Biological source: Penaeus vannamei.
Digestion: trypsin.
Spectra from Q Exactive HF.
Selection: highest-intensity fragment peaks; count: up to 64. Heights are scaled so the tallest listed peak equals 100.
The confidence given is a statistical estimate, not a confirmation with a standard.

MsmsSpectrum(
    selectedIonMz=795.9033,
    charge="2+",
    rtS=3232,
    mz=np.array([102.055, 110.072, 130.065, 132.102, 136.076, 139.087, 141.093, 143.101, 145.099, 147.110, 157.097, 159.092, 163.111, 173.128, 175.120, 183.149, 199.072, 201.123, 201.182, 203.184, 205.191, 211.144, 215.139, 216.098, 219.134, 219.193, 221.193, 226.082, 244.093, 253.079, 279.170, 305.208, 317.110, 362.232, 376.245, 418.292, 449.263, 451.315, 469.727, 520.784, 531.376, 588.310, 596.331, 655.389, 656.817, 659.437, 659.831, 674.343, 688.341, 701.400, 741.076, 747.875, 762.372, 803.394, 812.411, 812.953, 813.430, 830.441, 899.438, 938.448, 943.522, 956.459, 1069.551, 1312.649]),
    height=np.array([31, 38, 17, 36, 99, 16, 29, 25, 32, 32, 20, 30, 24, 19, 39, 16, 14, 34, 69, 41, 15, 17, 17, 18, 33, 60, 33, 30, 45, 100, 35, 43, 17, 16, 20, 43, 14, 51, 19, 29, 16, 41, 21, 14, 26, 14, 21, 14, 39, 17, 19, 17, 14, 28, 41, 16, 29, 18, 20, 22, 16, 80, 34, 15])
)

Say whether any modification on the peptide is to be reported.
Yes, list an iTRAQ 8-plex tag on the N-terminus.

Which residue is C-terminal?
L/I (leucine or isoleucine).

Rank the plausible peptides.
  [iTRAQ8plex]-GSFSESGINEFL, probability 99%

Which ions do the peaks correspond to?
102.055 (immonium E), 132.102 (y1), 279.170 (y2), 362.232 (b1), 449.263 (b2), 596.331 (b3), 674.343 (y6-H2O), 762.372 (y7-NH3), 812.411 (b5), 899.438 (b6), 938.448 (b7-H2O), 956.459 (b7), 1069.551 (b8), 1312.649 (b10)

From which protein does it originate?
protein disulfide-isomerase (C7M84_017214, A0A3R7P9X4), residues 301 to 312; the same sequence is also encoded elsewhere (other genes: 1).

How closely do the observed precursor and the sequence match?
Calc. m/z 795.9013, error +2.5 ppm.

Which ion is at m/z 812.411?
The ion b5 gives the peak at m/z 812.411; it corresponds to the first 5 residues (GSFSE), charge 1+.

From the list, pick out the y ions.
y1 and y2.